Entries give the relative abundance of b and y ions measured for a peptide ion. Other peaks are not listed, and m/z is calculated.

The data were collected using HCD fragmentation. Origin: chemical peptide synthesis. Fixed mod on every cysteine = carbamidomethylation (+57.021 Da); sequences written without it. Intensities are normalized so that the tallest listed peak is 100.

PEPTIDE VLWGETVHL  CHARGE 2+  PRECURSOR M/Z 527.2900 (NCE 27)
954.50:7 = y8
841.42:100 = y7
655.34:39 = y6
598.32:5 = y5
477.76:6 = y8^2+
469.28:4 = y4
421.21:23 = y7^2+
399.24:4 = b3
368.23:2 = y3
269.16:14 = y2
213.16:28 = b2
132.10:6 = y1

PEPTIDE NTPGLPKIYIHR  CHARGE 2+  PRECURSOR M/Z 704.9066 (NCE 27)
1234.69:2 = b11
1193.72:27 = y10
1096.66:4 = y9
926.56:43 = y7
647.89:5 = y11^2+
597.36:100 = y10^2+
548.83:2 = y9^2+
483.26:5 = b5
463.78:7 = y7^2+
370.17:4 = b4
312.18:2 = y2
216.10:9 = b2
175.12:6 = y1

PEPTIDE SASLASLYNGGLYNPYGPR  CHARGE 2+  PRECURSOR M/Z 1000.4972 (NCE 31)
1570.76:18 = y14
1483.73:18 = y13
1370.65:82 = y12
1207.59:97 = y11
1093.54:67 = y10
1036.52:24 = y9
979.50:19 = y8
964.47:6 = b10
866.42:56 = y7
703.35:45 = y6
589.31:100 = y5
517.26:9 = b6
430.23:25 = b5
359.19:22 = b4
329.19:37 = y3
272.17:31 = y2
246.11:45 = b3
175.12:7 = y1
159.08:18 = b2

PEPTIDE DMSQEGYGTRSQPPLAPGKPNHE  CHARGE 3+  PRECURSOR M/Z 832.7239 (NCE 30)
1340.55:30 = b12
1156.61:36 = y11
1125.55:21 = y21^2+
1082.03:11 = y20^2+
1059.56:24 = y10
1018.00:39 = y19^2+
962.51:11 = y9
953.48:68 = y18^2+
924.97:11 = y17^2+
849.42:31 = y8
843.44:31 = y16^2+
814.93:9 = y15^2+
778.38:100 = y7
764.40:10 = y14^2+
686.35:9 = y13^2+
681.33:8 = y6
591.21:8 = b5
578.81:98 = y11^2+
530.28:19 = y10^2+
496.22:53 = y4
425.21:7 = y8^2+
389.70:31 = y7^2+
334.11:9 = b3
285.12:23 = y2
247.07:28 = b2
148.06:16 = y1

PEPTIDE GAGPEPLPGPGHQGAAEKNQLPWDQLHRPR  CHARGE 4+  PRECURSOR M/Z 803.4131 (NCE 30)
1295.16:10 = y23^2+
1246.64:4 = y22^2+
1218.13:4 = y21^2+
1204.63:3 = y9
1169.60:2 = y20^2+
1141.09:3 = y19^2+
1072.56:10 = y18^2+
1008.53:17 = y17^2+
980.02:2 = y16^2+
944.50:5 = y15^2+
933.82:7 = y25^3+
908.98:2 = y14^2+
901.47:5 = y24^3+
863.78:100 = y23^3+
844.46:5 = y13^2+
831.43:12 = y22^3+
826.41:2 = b18^2+
812.42:17 = y21^3+
806.47:7 = y6
780.41:8 = y12^2+
780.07:1 = y20^3+
761.06:4 = y19^3+
723.39:2 = y11^2+
715.38:1 = y18^3+
659.36:3 = y10^2+
622.32:5 = b7
602.82:9 = y9^2+
565.33:1 = y4
563.31:1 = y13^3+
554.29:1 = y8^2+
509.24:1 = b6
461.25:1 = y7^2+
428.27:1 = y3
412.18:7 = b5
403.74:19 = y6^2+
339.71:1 = y5^2+
283.17:1 = y4^2+
283.14:2 = b4
272.17:5 = y2
186.09:3 = b3
175.12:2 = y1
129.07:3 = b2

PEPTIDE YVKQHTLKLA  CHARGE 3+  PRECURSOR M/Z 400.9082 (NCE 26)
938.58:1 = y8
870.48:5 = b7
810.48:5 = y7
757.40:1 = b6
682.42:12 = y6
656.35:5 = b5
556.33:11 = b9^2+
545.37:14 = y5
519.33:68 = y9^2+
499.79:19 = b8^2+
469.79:100 = y8^2+
444.32:13 = y4
435.75:2 = b7^2+
405.75:4 = y7^2+
391.23:1 = b3
379.20:7 = b6^2+
341.72:5 = y6^2+
331.23:16 = y3
328.68:8 = b5^2+
273.19:2 = y5^2+
263.14:19 = b2
203.14:22 = y2

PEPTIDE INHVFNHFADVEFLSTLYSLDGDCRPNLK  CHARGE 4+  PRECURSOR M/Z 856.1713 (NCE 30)
1437.68:16 = y12
1274.62:43 = y11
1207.09:29 = y21^2+
1114.06:30 = y19^2+
1074.50:35 = y9
1065.52:32 = y27^3+
1064.52:64 = y18^2+
1000.00:47 = y17^2+
959.47:36 = y8
926.47:42 = y16^2+
902.45:11 = y7
869.93:100 = y15^2+
862.43:32 = b7
842.42:43 = b14^2+
826.41:35 = y14^2+
787.42:33 = y6
785.88:60 = b13^2+
775.89:12 = y13^2+
719.34:34 = y12^2+
712.34:99 = b12^2+
647.82:31 = b11^2+
637.81:18 = y11^2+
611.33:12 = b5
598.29:79 = b10^2+
594.30:11 = y10^2+
540.77:11 = b9^2+
505.25:14 = b8^2+
480.24:10 = y8^2+
471.29:13 = y4
431.72:12 = b7^2+
394.22:19 = y6^2+
374.24:8 = y3
365.19:16 = b3
228.13:13 = b2
147.11:29 = y1

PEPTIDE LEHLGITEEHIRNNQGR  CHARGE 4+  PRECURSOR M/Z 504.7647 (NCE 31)
818.93:29 = y14^2+
762.39:63 = y13^2+
733.88:8 = y12^2+
677.33:100 = y11^2+
663.38:16 = b6
626.81:61 = y10^2+
591.97:75 = y15^3+
588.28:6 = y5
580.29:13 = b10^2+
562.29:45 = y9^2+
550.30:22 = b5
546.29:32 = y14^3+
508.59:31 = y13^3+
497.77:58 = y8^2+
493.28:9 = b4
489.59:6 = y12^3+
451.89:25 = y11^3+
429.24:32 = y7^2+
380.19:44 = b3
375.20:14 = y9^3+
372.70:11 = y6^2+
332.18:16 = y8^3+
243.13:12 = b2
175.12:10 = y1